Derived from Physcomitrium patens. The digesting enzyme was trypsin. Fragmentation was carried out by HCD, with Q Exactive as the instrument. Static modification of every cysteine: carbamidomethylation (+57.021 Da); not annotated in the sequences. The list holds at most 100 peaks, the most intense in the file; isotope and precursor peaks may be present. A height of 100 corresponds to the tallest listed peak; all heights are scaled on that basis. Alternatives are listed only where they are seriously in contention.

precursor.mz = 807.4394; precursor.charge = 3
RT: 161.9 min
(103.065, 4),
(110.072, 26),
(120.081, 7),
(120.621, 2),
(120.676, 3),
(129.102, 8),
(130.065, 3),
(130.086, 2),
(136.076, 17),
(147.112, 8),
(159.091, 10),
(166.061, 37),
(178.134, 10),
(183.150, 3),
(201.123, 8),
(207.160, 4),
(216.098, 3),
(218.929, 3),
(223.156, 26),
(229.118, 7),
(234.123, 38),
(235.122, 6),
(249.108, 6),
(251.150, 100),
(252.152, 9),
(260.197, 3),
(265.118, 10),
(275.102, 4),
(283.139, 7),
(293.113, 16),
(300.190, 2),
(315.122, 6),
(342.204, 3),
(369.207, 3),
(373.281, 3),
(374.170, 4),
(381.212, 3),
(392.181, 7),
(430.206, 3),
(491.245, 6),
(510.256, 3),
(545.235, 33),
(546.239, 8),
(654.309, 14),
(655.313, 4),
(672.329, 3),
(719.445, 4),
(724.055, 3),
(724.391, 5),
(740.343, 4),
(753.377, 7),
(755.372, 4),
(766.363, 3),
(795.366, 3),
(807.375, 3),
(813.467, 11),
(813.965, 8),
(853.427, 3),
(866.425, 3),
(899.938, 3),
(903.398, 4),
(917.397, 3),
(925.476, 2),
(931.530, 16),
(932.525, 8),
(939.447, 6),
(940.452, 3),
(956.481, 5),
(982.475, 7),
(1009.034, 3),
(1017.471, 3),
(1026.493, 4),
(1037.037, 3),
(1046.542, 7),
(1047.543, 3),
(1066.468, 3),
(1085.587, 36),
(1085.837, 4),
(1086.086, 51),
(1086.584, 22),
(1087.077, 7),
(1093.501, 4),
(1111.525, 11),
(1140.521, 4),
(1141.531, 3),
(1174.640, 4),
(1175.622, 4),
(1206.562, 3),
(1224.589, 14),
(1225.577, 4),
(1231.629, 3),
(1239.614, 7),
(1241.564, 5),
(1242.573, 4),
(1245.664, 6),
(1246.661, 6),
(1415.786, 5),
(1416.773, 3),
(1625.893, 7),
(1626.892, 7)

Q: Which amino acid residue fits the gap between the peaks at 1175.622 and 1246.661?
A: The residue matching the gap of 71.039 is alanine (A), residue mass 71.037.

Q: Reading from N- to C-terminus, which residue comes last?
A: K (lysine).

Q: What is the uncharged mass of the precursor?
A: 2419.296 Da, which is the difference m/z − 1.00728 multiplied by 3.

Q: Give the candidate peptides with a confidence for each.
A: {"LHPGGAFDPLGLAKDPDQFALLK": 0.99}

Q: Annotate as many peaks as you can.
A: 110.07 -> immonium H, 120.08 -> immonium F, 129.10 -> y1-H2O+, 130.09 -> y1-NH3+, 147.11 -> y1+, 223.16 -> a2+, 251.15 -> b2+, 252.15 -> b2+ iso1, 260.20 -> y2+, 283.14 -> PGGA internal, 373.28 -> y3+, 430.21 -> PGGAF internal, 545.24 -> PGGAFD internal, 546.24 -> PGGAFD internal iso1, 719.45 -> y6+, 724.06 -> y21+++, 724.39 -> y21+++ iso1, 795.37 -> b8+, 813.47 -> y15++, 813.97 -> y15++ iso1, 931.53 -> y8+, 932.53 -> y8+ iso1, 1037.04 -> y20++, 1046.54 -> y9+, 1047.54 -> y9+ iso1, 1085.59 -> y21++, 1086.09 -> y21++ iso1, 1086.58 -> y21++ iso2, 1087.08 -> y21++ iso3, 1174.64 -> y10+, 1175.62 -> b12+, 1245.66 -> y11+, 1246.66 -> b13+, 1415.79 -> y13+